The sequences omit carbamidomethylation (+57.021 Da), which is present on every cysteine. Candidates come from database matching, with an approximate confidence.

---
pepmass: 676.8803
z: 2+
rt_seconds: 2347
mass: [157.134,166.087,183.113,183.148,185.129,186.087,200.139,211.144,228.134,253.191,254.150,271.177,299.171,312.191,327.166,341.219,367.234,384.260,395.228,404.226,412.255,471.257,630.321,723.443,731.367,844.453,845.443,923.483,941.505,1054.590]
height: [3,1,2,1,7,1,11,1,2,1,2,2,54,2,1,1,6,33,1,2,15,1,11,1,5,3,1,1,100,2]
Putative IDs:
  LANIPLTPETQR: near certain
Modified residues: none | Mass error: +0.1 ppm | From protein: Transcription factor AP-4 (TFAP4, Q01664) | Location: 31-42 | Organism: Homo sapiens | Precursor neutral mass: 1351.746 Da
Fragment matches:
  157.13 a2
  183.15 int(IP-CO)
  185.13 b2
  186.09 int(AN)
  200.14 int(NI-CO)
  211.14 int(IP)
  228.13 int(NI)
  271.18 a3
  299.17 b3
  312.19 int(PLT)
  384.26 a4
  395.23 b4-NH3
  404.23 y3
  412.26 b4
  471.26 y8^2
  630.32 y5
  723.44 b7
  731.37 y6
  844.45 y7
  941.51 y8
  1054.59 y9

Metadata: Sample: Homo sapiens. Precursors were fragmented using HCD.